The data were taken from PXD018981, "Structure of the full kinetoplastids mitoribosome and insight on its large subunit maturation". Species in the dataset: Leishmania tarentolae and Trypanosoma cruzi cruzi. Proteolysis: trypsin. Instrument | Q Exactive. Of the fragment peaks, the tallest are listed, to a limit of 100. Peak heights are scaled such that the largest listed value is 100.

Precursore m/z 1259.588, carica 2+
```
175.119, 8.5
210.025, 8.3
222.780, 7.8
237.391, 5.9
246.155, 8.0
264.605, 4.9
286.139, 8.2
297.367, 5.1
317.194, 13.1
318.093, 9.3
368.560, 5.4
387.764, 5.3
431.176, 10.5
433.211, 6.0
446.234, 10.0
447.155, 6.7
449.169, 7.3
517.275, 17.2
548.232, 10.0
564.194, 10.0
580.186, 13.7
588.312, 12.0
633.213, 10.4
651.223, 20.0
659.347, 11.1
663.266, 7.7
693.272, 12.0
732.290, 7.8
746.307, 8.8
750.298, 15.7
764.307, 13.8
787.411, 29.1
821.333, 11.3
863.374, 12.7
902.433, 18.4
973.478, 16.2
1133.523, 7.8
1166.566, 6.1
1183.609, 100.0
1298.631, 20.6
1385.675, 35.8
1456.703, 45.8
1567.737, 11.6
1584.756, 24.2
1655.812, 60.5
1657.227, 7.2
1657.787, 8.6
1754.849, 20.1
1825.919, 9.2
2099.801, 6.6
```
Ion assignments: 175.119: y1 | 246.155: y2 | 286.139: internal-DAV | 317.194: y3 | 318.093: internal-SDD | 431.176: b4 | 433.211: internal-FDAV | 446.234: y4 | 449.169: internal-DFDA | 517.275: y5 | 588.312: y6 | 659.347: y7 | 693.272: b6 | 746.307: b7-H2O | 764.307: b7 | 787.411: y8 | 863.374: b8 | 902.433: y9 | 973.478: y10 | 1133.523: b11 | 1166.566: y12-NH3 | 1183.609: y12 | 1298.631: y13 | 1385.675: y14 | 1456.703: y15 | 1567.737: y16-NH3 | 1584.756: y16 | 1655.812: y17 | 1754.849: y18 | 1825.919: y19
Top candidate: ISDDFDAVAQASDPLADQAAAEAAR
ID confidence: 0.99
PTMs: none
Chemical formula: C105H164N30O42
Theoretical neutral mass: 2517.1619 Da
Share of listed intensity explained: 76%
Backbone bonds with an ion: 19 of 24
Protein: Uncharacterized protein (LtaPh_2316300, A0A640KGG8)
Species: Leishmania tarentolae
Observed mass: 2517.161 Da
Residues the ladder does not order: I1-D4, F5-D6, P14-L15